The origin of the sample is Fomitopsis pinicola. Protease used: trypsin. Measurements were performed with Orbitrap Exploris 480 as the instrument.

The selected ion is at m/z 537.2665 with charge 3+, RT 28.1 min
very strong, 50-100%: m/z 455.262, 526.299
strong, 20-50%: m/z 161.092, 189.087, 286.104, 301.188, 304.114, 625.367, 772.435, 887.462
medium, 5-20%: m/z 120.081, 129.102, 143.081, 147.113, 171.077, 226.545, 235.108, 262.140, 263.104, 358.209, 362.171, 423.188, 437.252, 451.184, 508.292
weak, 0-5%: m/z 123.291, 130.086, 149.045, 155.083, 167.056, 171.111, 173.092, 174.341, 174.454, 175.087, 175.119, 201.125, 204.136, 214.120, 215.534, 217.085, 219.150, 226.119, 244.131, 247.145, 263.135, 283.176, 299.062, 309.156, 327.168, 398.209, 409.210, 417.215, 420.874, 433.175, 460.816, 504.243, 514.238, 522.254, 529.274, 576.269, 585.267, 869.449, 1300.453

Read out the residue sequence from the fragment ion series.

Neutral mass 1608.778 Da (precursor m/z 537.2665, 3+).

In the y series, reading runs from the C-terminus and begins at water plus a proton (19.018):
y1 147.113: +128.095 = K
y2 204.136: +57.023 = G
y3 301.188: +97.052 = P
y4 358.209: +57.021 = G
y5 455.262: +97.053 = P
y6 526.299: +71.037 = A
y7 625.367: +99.068 = V
y8 772.435: +147.068 = F
y9 887.462: +115.027 = D
From the end of the y ladder to the whole peptide (MH+): 722.32 = a stretch that the mass alone does not identify

Reading, N- to C-terminus: [gap 722.32]DFVAPGPGK (unresolved stretches are given as masses).

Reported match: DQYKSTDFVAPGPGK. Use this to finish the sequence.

DQYKST weighs 722.324, for the gap of 722.32.
The peptide's calculated mass is 1608.778 Da.

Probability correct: 99%
Explained peaks: 120.081 [F immonium] | 129.102 [y1-H2O+] | 130.086 [y1-NH3+] | 147.113 [y1+] | 155.083 [internal-PG] | 161.092 [internal-ST-CO] | 171.077 [internal-ST-H2O] | 171.111 [internal-VA] | 189.087 [internal-ST] | 204.136 [y2+] | 219.150 [internal-FV-CO] | 226.119 [internal-APG] | 235.108 [internal-DF-CO] | 247.145 [internal-FV] | 263.104 [internal-DF] | 283.176 [y3-H2O+] | 286.104 [internal-STD-H2O] | 301.188 [y3+] | 304.114 [internal-STD] | 309.156 [internal-PGPG] | 358.209 [y4+] | 362.171 [b6++] | 451.184 [internal-STDF] | 455.262 [y5+] | 526.299 [y6+] | 529.274 [y11-H2O++] | 625.367 [y7+] | 772.435 [y8+] | 869.449 [y9-H2O+] | 887.462 [y9+]